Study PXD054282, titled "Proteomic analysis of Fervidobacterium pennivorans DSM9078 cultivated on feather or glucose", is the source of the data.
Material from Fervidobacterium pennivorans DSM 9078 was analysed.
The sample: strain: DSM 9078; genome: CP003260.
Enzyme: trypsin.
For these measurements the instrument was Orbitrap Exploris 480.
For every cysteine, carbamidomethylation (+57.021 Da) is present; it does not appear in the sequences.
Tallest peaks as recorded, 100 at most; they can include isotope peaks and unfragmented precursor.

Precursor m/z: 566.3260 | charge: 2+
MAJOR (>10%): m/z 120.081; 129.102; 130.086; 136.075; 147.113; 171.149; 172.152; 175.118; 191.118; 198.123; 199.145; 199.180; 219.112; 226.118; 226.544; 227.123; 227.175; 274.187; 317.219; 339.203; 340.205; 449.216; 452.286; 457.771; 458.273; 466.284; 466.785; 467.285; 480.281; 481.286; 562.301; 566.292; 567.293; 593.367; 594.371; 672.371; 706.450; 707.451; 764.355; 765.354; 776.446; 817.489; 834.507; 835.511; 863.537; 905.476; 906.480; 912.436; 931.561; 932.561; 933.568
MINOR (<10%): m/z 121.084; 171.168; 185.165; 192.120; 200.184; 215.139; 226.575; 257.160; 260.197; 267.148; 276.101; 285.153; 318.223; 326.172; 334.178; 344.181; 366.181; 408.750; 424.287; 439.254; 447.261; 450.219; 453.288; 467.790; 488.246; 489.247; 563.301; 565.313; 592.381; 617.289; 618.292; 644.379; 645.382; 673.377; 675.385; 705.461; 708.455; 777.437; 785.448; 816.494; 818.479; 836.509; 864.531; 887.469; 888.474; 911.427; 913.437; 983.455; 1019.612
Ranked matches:
  LIETLIGNMK (very strong, 99%)
Elemental formula: C50H90N12O15S
Theoretical neutral mass: 1130.6369 Da
Intensity explained: 16%
Cleavages seen: 5 of 9
Taxon: Fervidobacterium pennivorans
Order taken from the database: E3-T4, G7-M9
Annotation:
129.102: y1-H2O
130.086: y1-NH3
147.113: y1
199.180: a2
200.184: a2 13C
227.175: b2
439.254: b4-H2O
449.216: y4
450.219: y4 13C
562.301: y5
563.301: y5 13C
675.385: y6
887.469: y8-H2O
888.474: y8-H2O 13C
905.476: y8
906.480: y8 13C
Likely also present: VVPQIIYGLK/2 at m/z 565.35, with b2 199.145, y2 260.197, y3 317.219, y4 480.281, y5 593.367, y6 706.450, y7 834.507, y8 931.561